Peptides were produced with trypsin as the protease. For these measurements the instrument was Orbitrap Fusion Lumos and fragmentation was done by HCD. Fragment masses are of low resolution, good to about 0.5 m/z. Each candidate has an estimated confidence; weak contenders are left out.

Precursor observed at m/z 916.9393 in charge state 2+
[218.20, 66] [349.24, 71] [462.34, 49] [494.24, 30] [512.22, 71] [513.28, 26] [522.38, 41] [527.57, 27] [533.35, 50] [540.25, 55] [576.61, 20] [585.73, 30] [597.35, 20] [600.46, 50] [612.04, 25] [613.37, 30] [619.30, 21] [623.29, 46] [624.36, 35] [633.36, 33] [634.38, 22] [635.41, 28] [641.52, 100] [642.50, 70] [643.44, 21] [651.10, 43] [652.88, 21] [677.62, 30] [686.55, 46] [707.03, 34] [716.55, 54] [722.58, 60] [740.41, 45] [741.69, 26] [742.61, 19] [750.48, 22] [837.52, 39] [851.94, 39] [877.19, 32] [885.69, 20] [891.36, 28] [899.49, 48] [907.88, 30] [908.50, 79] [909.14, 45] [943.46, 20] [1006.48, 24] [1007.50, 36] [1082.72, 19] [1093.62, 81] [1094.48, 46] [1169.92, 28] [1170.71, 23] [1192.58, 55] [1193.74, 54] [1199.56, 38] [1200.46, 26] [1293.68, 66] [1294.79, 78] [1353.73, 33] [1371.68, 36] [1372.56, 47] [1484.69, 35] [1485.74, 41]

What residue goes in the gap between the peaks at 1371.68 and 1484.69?
The separation is 113.01, consistent with leucine or isoleucine (L/I) at residue mass 113.08.

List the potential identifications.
{"ISDSHTVSDQETALMAK": "very high"}

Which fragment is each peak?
{"218.20": "y2+", "349.24": "y3+", "462.34": "y4+", "533.35": "y5+", "540.25": "b5+", "600.46": "b11++", "613.37": "a6+", "623.29": "b6-H2O+", "634.38": "y6+", "686.55": "b13++", "740.41": "b7+", "750.48": "y14-H2O++", "891.36": "y8+", "907.88": "p-H2O++", "1006.48": "y9+", "1093.62": "y10+", "1094.48": "y10+ isotope", "1192.58": "y11+", "1199.56": "b11+", "1200.46": "b11+ isotope", "1293.68": "y12+", "1371.68": "b13+", "1484.69": "b14+", "1485.74": "b14+ isotope"}

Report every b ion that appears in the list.
b5, b7, b11, b13 and b14.

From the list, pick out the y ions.
y2, y3, y4, y5, y6, y8, y9, y10, y11 and y12.

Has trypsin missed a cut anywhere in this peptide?
No missed cleavages.

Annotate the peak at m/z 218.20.
Identity of m/z 218.20: y2+ - the last 2 residues (AK), charge 1+.